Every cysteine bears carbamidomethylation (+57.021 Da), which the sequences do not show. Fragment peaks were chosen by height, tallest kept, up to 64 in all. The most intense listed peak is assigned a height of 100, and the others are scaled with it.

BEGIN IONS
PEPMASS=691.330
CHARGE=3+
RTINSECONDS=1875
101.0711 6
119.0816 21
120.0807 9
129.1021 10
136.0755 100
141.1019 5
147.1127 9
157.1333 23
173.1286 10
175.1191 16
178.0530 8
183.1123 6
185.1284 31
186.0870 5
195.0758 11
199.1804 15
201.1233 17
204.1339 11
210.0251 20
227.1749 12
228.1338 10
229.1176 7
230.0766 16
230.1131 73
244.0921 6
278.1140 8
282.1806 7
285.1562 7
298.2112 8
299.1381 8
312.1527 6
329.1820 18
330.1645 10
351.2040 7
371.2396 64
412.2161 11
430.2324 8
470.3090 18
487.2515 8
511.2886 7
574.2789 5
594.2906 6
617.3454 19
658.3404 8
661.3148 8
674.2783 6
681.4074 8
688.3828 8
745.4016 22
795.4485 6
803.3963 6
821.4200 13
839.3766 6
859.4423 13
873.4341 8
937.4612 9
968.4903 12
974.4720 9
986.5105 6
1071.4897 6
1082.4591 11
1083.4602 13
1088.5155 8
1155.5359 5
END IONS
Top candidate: TQVTVEYYNDNGAM[+15.9949]VPVR
ID confidence: firm, 99%
Mods: oxidation on M14
Molecular formula: C89H138N24O31S
Calculated mass: 2070.9681 Da
Cleavages seen: 13 of 17
Order not fixed by the main ion series: T1-Q2, V5-E6, P16-V17
Matched peaks:
* 175.1191 = y1
* 371.2396 = y3
* 470.3090 = y4
* 617.3454 = y5
* 688.3828 = y6
* 745.4016 = y7
* 859.4423 = y8
* 974.4720 = y9
* 1088.5155 = y10
* 230.1131 = b2
* 329.1820 = b3
* 430.2324 = b4
* 658.3404 = b6
* 681.4074 = y7-CH4SO
* 795.4485 = y8-CH4SO
* 1071.4897 = y10-NH3
* 312.1527 = b3-NH3
* 412.2161 = b4-H2O
* 511.2886 = b5-H2O
* 803.3963 = b7-H2O
* 173.1286 = int. VT-CO
* 183.1123 = int. VT-H2O
* 201.1233 = int. VT
* 228.1338 = int. QV
* 229.1176 = int. VE
* 230.0766 = int. ND
* 278.1140 = int. YN
* 330.1645 = int. TVE
* 101.0711 = immonium Q
* 136.0755 = immonium Y
Likely interfering peptide: IAINENMNEFGK, 2+, precursor 690.34. Ions: y1 147.1127, b2 185.1284, y2 204.1339, b3 298.2112, y3 351.2040, y5 594.2906, y7 839.3766, y9 1082.4591

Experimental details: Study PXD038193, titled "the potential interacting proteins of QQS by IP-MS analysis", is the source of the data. Sampled organism(s): Arabidopsis thaliana. Sample details: material: anthers; time: flower stage 12-15; genotype: QQS overexpression (35S:QQS-GFP); extract: anti-GFP immunoprecipitation. Enzyme: trypsin. Spectra from LTQ, fragmentation method HCD.